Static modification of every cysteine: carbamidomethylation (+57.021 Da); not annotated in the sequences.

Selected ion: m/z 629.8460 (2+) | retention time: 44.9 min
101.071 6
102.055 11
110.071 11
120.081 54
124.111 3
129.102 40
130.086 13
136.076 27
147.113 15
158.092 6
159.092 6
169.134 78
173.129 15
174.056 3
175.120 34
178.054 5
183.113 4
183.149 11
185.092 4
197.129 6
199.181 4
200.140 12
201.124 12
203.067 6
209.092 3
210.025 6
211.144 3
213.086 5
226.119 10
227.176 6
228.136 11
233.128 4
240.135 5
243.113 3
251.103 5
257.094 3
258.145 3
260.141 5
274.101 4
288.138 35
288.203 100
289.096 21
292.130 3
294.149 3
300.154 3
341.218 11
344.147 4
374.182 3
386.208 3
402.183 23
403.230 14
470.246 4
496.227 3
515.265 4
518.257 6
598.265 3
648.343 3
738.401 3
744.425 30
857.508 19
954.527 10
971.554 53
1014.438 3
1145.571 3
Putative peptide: [Carbamyl]-LMNLLIDDIR, 99%
PTMs: carbamylation on the N-terminus; Chemical formula: C54H95N15O17S; Theoretical neutral mass: 1257.6751 Da; Mass error: +1.9 ppm; Share of listed intensity explained: 52%; Bonds covered: 7 of 9; Observed mass: 1257.677 Da
Ions assigned:
175.120,y1+
288.203,y2+
403.230,y3+
518.257,y4+
744.425,y6+
857.508,y7+
971.554,y8+
288.138,b2+
402.183,b3+
515.265,b4+
158.092,y1-NH3+
386.208,y3-NH3+
954.527,y8-NH3+
129.102,a1+
260.141,a2+
374.182,a3+
199.181,int LL-CO
200.140,int NL-CO
227.176,int LL
228.136,int NL
341.218,int NLL
344.147,int IDD

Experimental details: Sample organism: Homo sapiens. Sample conditions: material: ejaculated spermatozoa. Protease: trypsin. Fragmented by HCD.